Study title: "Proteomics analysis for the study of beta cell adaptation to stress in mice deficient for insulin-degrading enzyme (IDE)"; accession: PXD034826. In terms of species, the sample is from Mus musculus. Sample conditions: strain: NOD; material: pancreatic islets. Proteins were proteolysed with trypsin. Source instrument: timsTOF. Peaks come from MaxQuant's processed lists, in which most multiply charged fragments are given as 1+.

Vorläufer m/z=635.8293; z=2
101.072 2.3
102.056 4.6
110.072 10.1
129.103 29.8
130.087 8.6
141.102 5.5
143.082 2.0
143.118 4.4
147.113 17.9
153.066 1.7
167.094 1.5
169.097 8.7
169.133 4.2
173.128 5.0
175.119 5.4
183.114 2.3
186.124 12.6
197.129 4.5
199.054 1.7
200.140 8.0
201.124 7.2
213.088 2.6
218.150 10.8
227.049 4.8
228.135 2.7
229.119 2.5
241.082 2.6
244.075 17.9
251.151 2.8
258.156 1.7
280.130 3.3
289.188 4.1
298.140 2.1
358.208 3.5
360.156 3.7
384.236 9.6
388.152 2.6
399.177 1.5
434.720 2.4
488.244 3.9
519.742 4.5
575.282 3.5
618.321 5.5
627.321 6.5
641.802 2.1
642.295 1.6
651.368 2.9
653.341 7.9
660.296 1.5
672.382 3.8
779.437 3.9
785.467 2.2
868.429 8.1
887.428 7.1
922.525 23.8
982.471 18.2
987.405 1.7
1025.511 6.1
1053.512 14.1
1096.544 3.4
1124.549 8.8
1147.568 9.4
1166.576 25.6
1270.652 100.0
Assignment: NLRPGDSQNAAK (confidence 0.99)
Mods: none
Formula: C51H87N19O19
Mass error: +1.2 ppm
Intensity explained: 57%
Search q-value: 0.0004
Protein match: Immunity-related GTPase family Q protein (Irgq, Q8VIM9)
Location: 115-126
Species: Mus musculus
Neutral mass: 1269.644 Da
Residues the ladder does not order: N1-L2, P4-D6, S7-Q8
Peak labels:
- 1270.652: precursor+
- 129.103: y1-H2O+
- 982.471: b9+
- 147.113: y1+
- 1053.512: b10+
- 218.150: y2+
- 384.236: b3+
- 1124.549: b11+
- 130.087: y1-NH3+
- 868.429: b8+
- 200.140: a2+
- 653.341: b6+
- 201.124: y2-NH3+
- 887.428: y9+
- 627.321: precursor-NH3++
- 1025.511: y10-H2O+
- 618.321: y6+
- 289.188: y3+
- 228.135: b2+
- 434.720: b8++
- 101.072: Q immonium